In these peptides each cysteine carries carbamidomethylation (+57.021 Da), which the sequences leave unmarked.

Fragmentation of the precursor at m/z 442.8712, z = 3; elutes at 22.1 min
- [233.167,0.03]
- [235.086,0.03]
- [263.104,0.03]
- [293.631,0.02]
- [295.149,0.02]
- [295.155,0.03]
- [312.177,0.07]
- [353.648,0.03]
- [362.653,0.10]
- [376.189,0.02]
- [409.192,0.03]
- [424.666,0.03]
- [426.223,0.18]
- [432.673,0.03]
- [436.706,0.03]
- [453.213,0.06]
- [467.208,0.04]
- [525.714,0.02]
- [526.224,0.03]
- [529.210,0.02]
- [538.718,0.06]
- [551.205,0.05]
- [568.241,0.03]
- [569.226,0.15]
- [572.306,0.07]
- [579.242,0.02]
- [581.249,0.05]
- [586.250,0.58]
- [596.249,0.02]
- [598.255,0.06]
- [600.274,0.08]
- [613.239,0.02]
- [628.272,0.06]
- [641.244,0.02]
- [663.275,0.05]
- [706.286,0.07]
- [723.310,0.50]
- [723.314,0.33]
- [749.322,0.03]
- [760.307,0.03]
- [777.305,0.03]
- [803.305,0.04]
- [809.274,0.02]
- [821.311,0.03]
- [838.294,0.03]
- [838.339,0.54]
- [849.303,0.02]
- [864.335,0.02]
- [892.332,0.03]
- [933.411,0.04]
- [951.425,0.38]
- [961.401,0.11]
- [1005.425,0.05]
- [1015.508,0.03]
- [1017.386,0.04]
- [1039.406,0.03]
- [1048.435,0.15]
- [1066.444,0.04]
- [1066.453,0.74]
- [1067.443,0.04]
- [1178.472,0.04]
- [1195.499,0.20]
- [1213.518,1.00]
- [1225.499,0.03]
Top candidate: LFDLDHCNHR, confident, 99%
Calculated monoisotopic mass: 1325.5935 Da | Error: -1.3 ppm | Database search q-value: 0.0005 | Measured neutral mass: 1325.592 Da
Peak assignments: y9 1213.518, y8 1066.453, y4 586.250, y6 838.339, y5 723.310, y7 951.425, y9-18 1195.499, y3 426.223, y4-17 569.226, y8-18 1048.435, y5-17 706.286, y2 312.177, y9-18(2+) 598.255, y7-18(2+) 467.208, y7-18 933.411, y6-17 821.311, a2 233.167, b9-17(2+) 568.241, internal FD 263.104, y3-17 409.192, y5-17(2+) 353.648, y4(2+) 293.631, b3 376.189, y2-17 295.149

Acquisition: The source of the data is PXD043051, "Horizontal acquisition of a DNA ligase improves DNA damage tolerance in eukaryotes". Source species: Adineta vaga. The sample: material: whole animal soluble protein extract. Proteins were subjected to digestion with trypsin. Instrument used: timsTOF Pro.